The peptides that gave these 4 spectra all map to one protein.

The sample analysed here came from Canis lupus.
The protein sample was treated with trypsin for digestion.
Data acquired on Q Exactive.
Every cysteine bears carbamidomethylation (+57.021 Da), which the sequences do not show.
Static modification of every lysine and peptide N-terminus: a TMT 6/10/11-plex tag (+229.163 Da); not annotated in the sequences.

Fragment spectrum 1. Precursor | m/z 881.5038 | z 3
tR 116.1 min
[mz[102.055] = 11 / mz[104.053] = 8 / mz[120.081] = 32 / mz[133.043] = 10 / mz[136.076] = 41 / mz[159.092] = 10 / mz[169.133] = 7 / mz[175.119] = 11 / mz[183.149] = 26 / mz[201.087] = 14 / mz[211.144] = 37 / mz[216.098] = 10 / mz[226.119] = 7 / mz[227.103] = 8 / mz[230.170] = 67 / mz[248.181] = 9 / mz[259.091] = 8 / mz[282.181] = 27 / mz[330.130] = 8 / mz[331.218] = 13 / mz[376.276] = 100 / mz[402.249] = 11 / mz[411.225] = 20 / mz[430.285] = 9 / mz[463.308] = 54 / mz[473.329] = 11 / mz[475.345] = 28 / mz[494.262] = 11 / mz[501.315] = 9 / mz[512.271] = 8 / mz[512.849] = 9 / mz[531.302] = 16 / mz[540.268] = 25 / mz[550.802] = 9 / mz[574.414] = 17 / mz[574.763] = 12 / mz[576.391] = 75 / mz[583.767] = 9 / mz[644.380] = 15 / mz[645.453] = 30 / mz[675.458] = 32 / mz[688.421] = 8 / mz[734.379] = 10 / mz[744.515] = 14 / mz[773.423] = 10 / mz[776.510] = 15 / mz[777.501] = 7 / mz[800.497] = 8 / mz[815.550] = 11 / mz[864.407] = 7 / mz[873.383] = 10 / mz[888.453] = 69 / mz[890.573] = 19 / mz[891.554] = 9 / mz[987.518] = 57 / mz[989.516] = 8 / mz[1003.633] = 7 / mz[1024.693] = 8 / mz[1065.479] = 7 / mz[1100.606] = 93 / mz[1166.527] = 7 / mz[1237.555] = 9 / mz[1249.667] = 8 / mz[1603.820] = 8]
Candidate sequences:
* TAELEDVLPLAEEINTVLSK [0.99]
Identified fragments:
[mz[102.055] = 11 (imm E) / mz[104.053] = 8 (none) / mz[120.081] = 32 (none) / mz[133.043] = 10 (none) / mz[136.076] = 41 (none) / mz[159.092] = 10 (none) / mz[169.133] = 7 (none) / mz[175.119] = 11 (none) / mz[183.149] = 26 (int(LP-CO)) / mz[201.087] = 14 (int(AE)) / mz[211.144] = 37 (int(LP)) / mz[216.098] = 10 (int(NT)) / mz[226.119] = 7 (none) / mz[227.103] = 8 (none) / mz[230.170] = 67 (intact tag) / mz[248.181] = 9 (none) / mz[259.091] = 8 (int(EE)) / mz[282.181] = 27 (int(PLA)) / mz[330.130] = 8 (int(AEE)) / mz[331.218] = 13 (b1) / mz[376.276] = 100 (y1) / mz[402.249] = 11 (none) / mz[411.225] = 20 (int(PLAE)) / mz[430.285] = 9 (none) / mz[463.308] = 54 (y2) / mz[473.329] = 11 (none) / mz[475.345] = 28 (none) / mz[494.262] = 11 (none) / mz[501.315] = 9 (none) / mz[512.271] = 8 (none) / mz[512.849] = 9 (none) / mz[531.302] = 16 (b3) / mz[540.268] = 25 (int(PLAEE)) / mz[550.802] = 9 (none) / mz[574.414] = 17 (none) / mz[574.763] = 12 (none) / mz[576.391] = 75 (y3) / mz[583.767] = 9 (none) / mz[644.380] = 15 (b4) / mz[645.453] = 30 (none) / mz[675.458] = 32 (y4) / mz[688.421] = 8 (none) / mz[734.379] = 10 (none) / mz[744.515] = 14 (none) / mz[773.423] = 10 (b5) / mz[776.510] = 15 (y5) / mz[777.501] = 7 (none) / mz[800.497] = 8 (none) / mz[815.550] = 11 (none) / mz[864.407] = 7 (none) / mz[873.383] = 10 (none) / mz[888.453] = 69 (b6) / mz[890.573] = 19 (none) / mz[891.554] = 9 (none) / mz[987.518] = 57 (b7) / mz[989.516] = 8 (none) / mz[1003.633] = 7 (y7) / mz[1024.693] = 8 (none) / mz[1065.479] = 7 (none) / mz[1100.606] = 93 (b8) / mz[1166.527] = 7 (none) / mz[1237.555] = 9 (none) / mz[1249.667] = 8 (none) / mz[1603.820] = 8 (none)]

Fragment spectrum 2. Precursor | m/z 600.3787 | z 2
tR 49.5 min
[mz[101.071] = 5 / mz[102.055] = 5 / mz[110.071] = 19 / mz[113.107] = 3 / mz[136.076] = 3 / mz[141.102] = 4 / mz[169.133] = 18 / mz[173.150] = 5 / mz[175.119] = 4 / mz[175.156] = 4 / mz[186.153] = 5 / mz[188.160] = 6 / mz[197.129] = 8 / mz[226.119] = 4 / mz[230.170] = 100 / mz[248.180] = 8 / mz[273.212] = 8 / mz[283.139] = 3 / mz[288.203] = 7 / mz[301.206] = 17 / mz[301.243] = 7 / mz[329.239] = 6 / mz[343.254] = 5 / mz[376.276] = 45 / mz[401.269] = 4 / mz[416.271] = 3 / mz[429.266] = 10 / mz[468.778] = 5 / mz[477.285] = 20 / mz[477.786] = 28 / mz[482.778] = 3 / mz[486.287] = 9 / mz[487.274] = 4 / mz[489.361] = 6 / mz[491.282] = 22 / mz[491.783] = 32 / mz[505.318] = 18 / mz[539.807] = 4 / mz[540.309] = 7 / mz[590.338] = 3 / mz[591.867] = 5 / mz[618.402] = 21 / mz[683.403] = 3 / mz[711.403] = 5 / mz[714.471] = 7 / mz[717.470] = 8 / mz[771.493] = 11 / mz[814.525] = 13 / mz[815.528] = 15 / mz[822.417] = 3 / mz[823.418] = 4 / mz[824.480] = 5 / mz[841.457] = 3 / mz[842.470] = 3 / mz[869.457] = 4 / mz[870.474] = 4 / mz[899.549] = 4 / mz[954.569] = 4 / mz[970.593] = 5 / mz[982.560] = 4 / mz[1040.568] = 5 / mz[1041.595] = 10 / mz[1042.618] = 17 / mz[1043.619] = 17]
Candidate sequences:
* AQGPQLK [0.95]
Identified fragments:
[mz[101.071] = 5 (imm Q) / mz[102.055] = 5 (none) / mz[110.071] = 19 (none) / mz[113.107] = 3 (none) / mz[136.076] = 3 (none) / mz[141.102] = 4 (none) / mz[169.133] = 18 (none) / mz[173.150] = 5 (none) / mz[175.119] = 4 (none) / mz[175.156] = 4 (none) / mz[186.153] = 5 (none) / mz[188.160] = 6 (none) / mz[197.129] = 8 (none) / mz[226.119] = 4 (none) / mz[230.170] = 100 (intact tag) / mz[248.180] = 8 (none) / mz[273.212] = 8 (a1) / mz[283.139] = 3 (int(QGP)) / mz[288.203] = 7 (none) / mz[301.206] = 17 (b1) / mz[301.243] = 7 (none) / mz[329.239] = 6 (none) / mz[343.254] = 5 (none) / mz[376.276] = 45 (y1) / mz[401.269] = 4 (a2) / mz[416.271] = 3 (none) / mz[429.266] = 10 (b2) / mz[468.778] = 5 (none) / mz[477.285] = 20 (none) / mz[477.786] = 28 (none) / mz[482.778] = 3 (none) / mz[486.287] = 9 (b3) / mz[487.274] = 4 (none) / mz[489.361] = 6 (y2) / mz[491.282] = 22 (none) / mz[491.783] = 32 (none) / mz[505.318] = 18 (none) / mz[539.807] = 4 (none) / mz[540.309] = 7 (none) / mz[590.338] = 3 (none) / mz[591.867] = 5 (parent-NH3 2+) / mz[618.402] = 21 (none) / mz[683.403] = 3 (a5) / mz[711.403] = 5 (b5) / mz[714.471] = 7 (y4) / mz[717.470] = 8 (none) / mz[771.493] = 11 (y5) / mz[814.525] = 13 (none) / mz[815.528] = 15 (none) / mz[822.417] = 3 (none) / mz[823.418] = 4 (none) / mz[824.480] = 5 (b6) / mz[841.457] = 3 (none) / mz[842.470] = 3 (none) / mz[869.457] = 4 (none) / mz[870.474] = 4 (none) / mz[899.549] = 4 (y6) / mz[954.569] = 4 (none) / mz[970.593] = 5 (none) / mz[982.560] = 4 (none) / mz[1040.568] = 5 (none) / mz[1041.595] = 10 (none) / mz[1042.618] = 17 (none) / mz[1043.619] = 17 (none)]

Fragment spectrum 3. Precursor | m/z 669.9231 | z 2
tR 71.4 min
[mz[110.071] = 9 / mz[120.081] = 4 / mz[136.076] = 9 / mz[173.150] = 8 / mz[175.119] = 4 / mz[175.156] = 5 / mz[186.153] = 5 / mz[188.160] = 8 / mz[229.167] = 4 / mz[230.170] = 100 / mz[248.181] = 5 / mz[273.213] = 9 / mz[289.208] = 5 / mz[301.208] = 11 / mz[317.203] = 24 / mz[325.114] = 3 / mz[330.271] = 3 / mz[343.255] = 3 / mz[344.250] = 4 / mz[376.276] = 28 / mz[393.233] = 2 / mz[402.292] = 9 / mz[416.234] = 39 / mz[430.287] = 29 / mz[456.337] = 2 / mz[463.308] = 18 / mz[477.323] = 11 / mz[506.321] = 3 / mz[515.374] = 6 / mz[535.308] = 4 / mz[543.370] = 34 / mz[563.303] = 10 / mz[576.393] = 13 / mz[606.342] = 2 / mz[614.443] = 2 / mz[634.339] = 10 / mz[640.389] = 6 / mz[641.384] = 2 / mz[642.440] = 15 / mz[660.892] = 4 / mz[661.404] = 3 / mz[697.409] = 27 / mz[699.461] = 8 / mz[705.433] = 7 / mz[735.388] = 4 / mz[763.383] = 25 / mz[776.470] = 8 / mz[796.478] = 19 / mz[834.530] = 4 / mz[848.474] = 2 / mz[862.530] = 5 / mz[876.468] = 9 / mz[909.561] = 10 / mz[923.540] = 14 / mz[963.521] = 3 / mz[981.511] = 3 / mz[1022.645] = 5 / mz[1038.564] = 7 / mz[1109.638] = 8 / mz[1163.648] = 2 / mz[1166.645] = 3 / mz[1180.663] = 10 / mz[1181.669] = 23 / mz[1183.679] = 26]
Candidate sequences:
* SLLVGYTK [0.99]
Identified fragments:
[mz[110.071] = 9 (none) / mz[120.081] = 4 (none) / mz[136.076] = 9 (imm Y) / mz[173.150] = 8 (none) / mz[175.119] = 4 (none) / mz[175.156] = 5 (none) / mz[186.153] = 5 (none) / mz[188.160] = 8 (none) / mz[229.167] = 4 (none) / mz[230.170] = 100 (intact tag) / mz[248.181] = 5 (none) / mz[273.213] = 9 (none) / mz[289.208] = 5 (a1) / mz[301.208] = 11 (none) / mz[317.203] = 24 (b1) / mz[325.114] = 3 (none) / mz[330.271] = 3 (none) / mz[343.255] = 3 (none) / mz[344.250] = 4 (none) / mz[376.276] = 28 (y1) / mz[393.233] = 2 (none) / mz[402.292] = 9 (a2) / mz[416.234] = 39 (none) / mz[430.287] = 29 (b2) / mz[456.337] = 2 (none) / mz[463.308] = 18 (none) / mz[477.323] = 11 (y2) / mz[506.321] = 3 (none) / mz[515.374] = 6 (a3) / mz[535.308] = 4 (none) / mz[543.370] = 34 (b3) / mz[563.303] = 10 (none) / mz[576.393] = 13 (none) / mz[606.342] = 2 (none) / mz[614.443] = 2 (a4) / mz[634.339] = 10 (none) / mz[640.389] = 6 (y3) / mz[641.384] = 2 (none) / mz[642.440] = 15 (b4) / mz[660.892] = 4 (none) / mz[661.404] = 3 (parent-NH3 2+) / mz[697.409] = 27 (y4) / mz[699.461] = 8 (b5) / mz[705.433] = 7 (none) / mz[735.388] = 4 (none) / mz[763.383] = 25 (none) / mz[776.470] = 8 (none) / mz[796.478] = 19 (y5) / mz[834.530] = 4 (a6) / mz[848.474] = 2 (none) / mz[862.530] = 5 (b6) / mz[876.468] = 9 (none) / mz[909.561] = 10 (y6) / mz[923.540] = 14 (none) / mz[963.521] = 3 (none) / mz[981.511] = 3 (none) / mz[1022.645] = 5 (y7) / mz[1038.564] = 7 (none) / mz[1109.638] = 8 (none) / mz[1163.648] = 2 (none) / mz[1166.645] = 3 (none) / mz[1180.663] = 10 (none) / mz[1181.669] = 23 (none) / mz[1183.679] = 26 (none)]

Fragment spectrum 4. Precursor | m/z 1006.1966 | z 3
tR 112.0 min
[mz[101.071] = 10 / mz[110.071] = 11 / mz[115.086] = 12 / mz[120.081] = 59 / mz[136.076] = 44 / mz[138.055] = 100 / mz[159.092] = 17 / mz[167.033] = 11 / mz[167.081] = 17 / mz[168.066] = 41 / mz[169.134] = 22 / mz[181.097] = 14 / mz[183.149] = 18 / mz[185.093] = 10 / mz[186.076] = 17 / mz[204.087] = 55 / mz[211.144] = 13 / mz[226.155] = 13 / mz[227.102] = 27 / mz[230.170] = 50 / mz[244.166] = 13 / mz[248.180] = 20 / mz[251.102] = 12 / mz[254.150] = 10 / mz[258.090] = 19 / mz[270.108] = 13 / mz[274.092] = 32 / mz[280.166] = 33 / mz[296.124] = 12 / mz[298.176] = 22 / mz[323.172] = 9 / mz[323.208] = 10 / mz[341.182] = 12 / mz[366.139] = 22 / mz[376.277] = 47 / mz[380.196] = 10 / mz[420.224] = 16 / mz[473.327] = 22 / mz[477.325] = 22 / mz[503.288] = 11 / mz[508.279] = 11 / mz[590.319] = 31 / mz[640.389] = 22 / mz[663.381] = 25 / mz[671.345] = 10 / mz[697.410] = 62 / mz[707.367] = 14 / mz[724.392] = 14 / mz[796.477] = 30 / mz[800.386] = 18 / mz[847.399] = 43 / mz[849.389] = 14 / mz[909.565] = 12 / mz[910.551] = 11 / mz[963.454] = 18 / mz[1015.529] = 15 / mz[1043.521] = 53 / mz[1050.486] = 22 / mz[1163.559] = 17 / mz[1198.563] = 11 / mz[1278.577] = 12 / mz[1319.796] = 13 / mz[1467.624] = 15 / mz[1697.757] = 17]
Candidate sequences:
* FMYEYSIN[Deamidated]YGQAPLSLLVGYTK [0.98]
Identified fragments:
[mz[101.071] = 10 (imm Q) / mz[110.071] = 11 (none) / mz[115.086] = 12 (none) / mz[120.081] = 59 (imm F) / mz[136.076] = 44 (imm Y) / mz[138.055] = 100 (none) / mz[159.092] = 17 (none) / mz[167.033] = 11 (none) / mz[167.081] = 17 (none) / mz[168.066] = 41 (none) / mz[169.134] = 22 (none) / mz[181.097] = 14 (none) / mz[183.149] = 18 (none) / mz[185.093] = 10 (none) / mz[186.076] = 17 (none) / mz[204.087] = 55 (none) / mz[211.144] = 13 (none) / mz[226.155] = 13 (none) / mz[227.102] = 27 (none) / mz[230.170] = 50 (intact tag) / mz[244.166] = 13 (none) / mz[248.180] = 20 (none) / mz[251.102] = 12 (none) / mz[254.150] = 10 (none) / mz[258.090] = 19 (none) / mz[270.108] = 13 (none) / mz[274.092] = 32 (none) / mz[280.166] = 33 (int(PLS-H2O)) / mz[296.124] = 12 (none) / mz[298.176] = 22 (int(PLS)) / mz[323.172] = 9 (none) / mz[323.208] = 10 (none) / mz[341.182] = 12 (none) / mz[366.139] = 22 (none) / mz[376.277] = 47 (y1) / mz[380.196] = 10 (none) / mz[420.224] = 16 (none) / mz[473.327] = 22 (none) / mz[477.325] = 22 (y2) / mz[503.288] = 11 (none) / mz[508.279] = 11 (b2) / mz[590.319] = 31 (none) / mz[640.389] = 22 (y3) / mz[663.381] = 25 (none) / mz[671.345] = 10 (b3) / mz[697.410] = 62 (y4) / mz[707.367] = 14 (none) / mz[724.392] = 14 (none) / mz[796.477] = 30 (y5) / mz[800.386] = 18 (b4) / mz[847.399] = 43 (none) / mz[849.389] = 14 (none) / mz[909.565] = 12 (y6) / mz[910.551] = 11 (none) / mz[963.454] = 18 (b5) / mz[1015.529] = 15 (none) / mz[1043.521] = 53 (none) / mz[1050.486] = 22 (b6) / mz[1163.559] = 17 (b7) / mz[1198.563] = 11 (none) / mz[1278.577] = 12 (b8) / mz[1319.796] = 13 (y10) / mz[1467.624] = 15 (none) / mz[1697.757] = 17 (b12)]

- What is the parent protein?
  Vitamin D-binding protein (GC, A0A8P0TJY2).

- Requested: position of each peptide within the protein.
  FMYEYSINYGQAPLSLLVGYTK (176-197), SLLVGYTK (190-197), TAELEDVLPLAEEINTVLSK (262-281), AQGPQLK (404-410).

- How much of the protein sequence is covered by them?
  10% coverage, from 49 of 491 residues.